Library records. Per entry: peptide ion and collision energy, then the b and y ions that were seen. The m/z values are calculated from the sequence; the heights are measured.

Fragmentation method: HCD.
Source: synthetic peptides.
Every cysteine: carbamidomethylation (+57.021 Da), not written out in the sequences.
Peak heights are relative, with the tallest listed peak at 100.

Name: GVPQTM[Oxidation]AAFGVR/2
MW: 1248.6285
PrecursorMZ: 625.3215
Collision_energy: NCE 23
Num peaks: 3
547.277 100 y10(2+)
868.435 2 y8
1093.546 2 y10

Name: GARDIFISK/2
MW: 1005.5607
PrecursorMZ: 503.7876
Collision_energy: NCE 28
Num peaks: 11
147.113 42 y1
234.145 96 y2
330.677 4 b6(2+)
347.229 15 y3
400.194 12 b4
430.735 4 b8(2+)
513.278 12 b5
607.381 8 y5
660.346 77 b6
773.430 100 b7
860.462 46 b8

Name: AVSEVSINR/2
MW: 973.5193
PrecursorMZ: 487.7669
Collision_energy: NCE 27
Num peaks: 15
171.113 45 b2
175.119 3 y1
258.145 7 b3
289.162 5 y2
294.677 2 y5(2+)
359.198 2 y6(2+)
387.187 9 b4
402.246 7 y3
402.714 5 y7(2+)
452.248 1 y8(2+)
486.256 2 b5
489.278 49 y4
588.346 42 y5
717.389 13 y6
804.421 100 y7

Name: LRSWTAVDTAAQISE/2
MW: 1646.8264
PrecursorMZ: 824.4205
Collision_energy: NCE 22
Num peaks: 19
148.060 8 y1
235.092 42 y2
348.177 33 y3
476.235 25 y4
547.272 17 y5
551.288 17 b10(2+)
586.807 33 b11(2+)
650.836 100 b12(2+)
707.378 83 b13(2+)
715.389 17 b6
750.894 42 b14(2+)
814.457 42 b7
834.384 17 y8
929.484 17 b8
1030.532 17 b9
1101.569 25 b10
1172.606 33 b11
1300.664 42 b12
1413.749 17 b13

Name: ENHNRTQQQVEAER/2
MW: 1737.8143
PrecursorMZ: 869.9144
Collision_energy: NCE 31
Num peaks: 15
175.119 60 y1
375.199 44 y3
504.241 7 y4
568.763 8 b9(2+)
651.296 8 b5
682.819 7 b11(2+)
718.337 6 b12(2+)
748.372 18 y12(2+)
782.859 8 b13(2+)
805.393 100 y13(2+)
987.485 7 y8
1088.533 18 y9
1235.588 7 b10
1364.630 26 b11
1564.710 27 b13

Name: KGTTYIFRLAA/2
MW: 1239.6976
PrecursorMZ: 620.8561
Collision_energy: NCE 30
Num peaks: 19
161.092 5 y2
186.124 29 b2
274.176 2 y3
287.171 14 b3
388.219 6 b4
430.277 12 y4
484.272 21 b8(2+)
540.814 12 b9(2+)
551.282 8 b5
576.332 39 b10(2+)
577.346 46 y5
664.366 12 b6
690.430 52 y6
811.435 3 b7
853.493 56 y7
954.541 44 y8
967.536 2 b8
1055.588 36 y9
1112.610 100 y10

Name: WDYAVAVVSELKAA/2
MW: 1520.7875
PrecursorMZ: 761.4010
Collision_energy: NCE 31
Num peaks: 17
161.092 16 y2
289.187 64 y3
302.114 41 b2
402.271 32 y4
465.177 17 b3
531.314 14 y5
536.214 43 b4
618.346 57 y6
635.282 28 b5
706.320 32 b6
717.414 50 y7
805.388 21 b7
816.483 41 y8
887.520 100 y9
904.456 8 b8
986.588 43 y10
991.488 1 b9

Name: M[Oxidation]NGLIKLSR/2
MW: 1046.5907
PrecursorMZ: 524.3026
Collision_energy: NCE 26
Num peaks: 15
175.119 20 y1
262.086 46 b2
262.151 35 y2
319.107 35 b3
375.235 58 y3
393.763 25 y7(2+)
432.191 47 b4
450.785 11 y8(2+)
503.330 87 y4
545.275 20 b5
616.414 100 y5
729.498 28 y6
786.520 72 y7
873.486 7 b8
900.562 20 y8

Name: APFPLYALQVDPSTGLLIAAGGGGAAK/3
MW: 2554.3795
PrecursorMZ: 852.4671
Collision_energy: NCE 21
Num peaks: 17
147.113 8 y1
403.230 8 y5
460.251 23 y6
517.273 100 y7
588.310 77 y8
659.347 92 y9
670.880 15 y16(2+)
689.366 8 b6
760.403 8 b7
772.431 77 y10
873.487 15 b8
885.515 31 y11
1001.545 15 b9
1055.621 15 y13
1100.614 31 b10
1215.641 38 b11
1557.795 8 b15

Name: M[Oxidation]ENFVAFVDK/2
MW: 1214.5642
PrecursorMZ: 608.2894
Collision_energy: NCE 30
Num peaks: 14
147.113 50 y1
262.140 68 y2
277.085 56 b2
361.208 40 y3
391.128 31 b3
508.277 46 y4
538.197 28 b4
579.314 100 y5
637.265 9 b5
678.382 62 y6
708.302 7 b6
825.451 69 y7
939.493 68 y8
1068.536 21 y9

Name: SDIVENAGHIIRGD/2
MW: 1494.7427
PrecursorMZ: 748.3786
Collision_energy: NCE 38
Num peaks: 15
134.045 22 y1
203.066 33 b2
316.150 92 b3
347.167 29 y3
415.219 16 b4
460.251 29 y4
544.261 13 b5
573.336 32 y5
590.807 11 y11(2+)
710.394 30 y6
767.416 66 y7
838.453 44 y8
952.496 86 y9
1081.538 100 y10
1180.607 43 y11

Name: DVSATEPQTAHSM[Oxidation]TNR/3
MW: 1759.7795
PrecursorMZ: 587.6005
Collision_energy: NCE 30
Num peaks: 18
175.119 1 y1
215.103 25 b2
302.135 6 b3
373.172 1 b4
390.210 1 y3
467.214 17 y8(2+)
531.243 4 y9(2+)
537.245 3 y4
579.770 100 y10(2+)
624.277 6 y5
644.291 10 y11(2+)
694.815 30 y12(2+)
730.333 21 y13(2+)
761.336 10 y6
773.849 81 y14(2+)
832.373 6 y7
933.421 19 y8
1158.532 18 y10

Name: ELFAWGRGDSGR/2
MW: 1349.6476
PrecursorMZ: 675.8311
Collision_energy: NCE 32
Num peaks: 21
175.119 17 y1
232.140 2 y2
243.134 27 b2
319.172 100 y3
352.675 2 y7(2+)
390.202 13 b3
445.715 4 y8(2+)
461.239 5 b4
481.234 5 y9(2+)
491.221 10 y5
554.768 9 y10(2+)
611.310 29 y11(2+)
647.322 3 y6
704.343 4 y7
860.441 3 b7
890.423 2 y8
917.463 1 b8
961.460 3 y9
1032.490 68 b9
1119.522 1 b10
1176.543 6 b11

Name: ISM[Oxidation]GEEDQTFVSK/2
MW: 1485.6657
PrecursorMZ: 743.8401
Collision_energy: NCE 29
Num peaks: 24
147.113 18 y1
201.123 13 b2
234.145 82 y2
333.213 35 y3
348.159 5 b3
405.180 4 b4
477.232 2 y8(2+)
480.282 25 y4
534.223 5 b5
581.329 22 y5
643.782 32 y11(2+)
663.265 3 b6
687.298 32 y12(2+)
709.388 18 y6
778.292 3 b7
824.415 30 y7
953.457 51 y8
1007.399 3 b9
1082.500 19 y9
1139.521 100 y10
1154.467 2 b10
1253.535 2 b11
1286.557 13 y11
1373.589 13 y12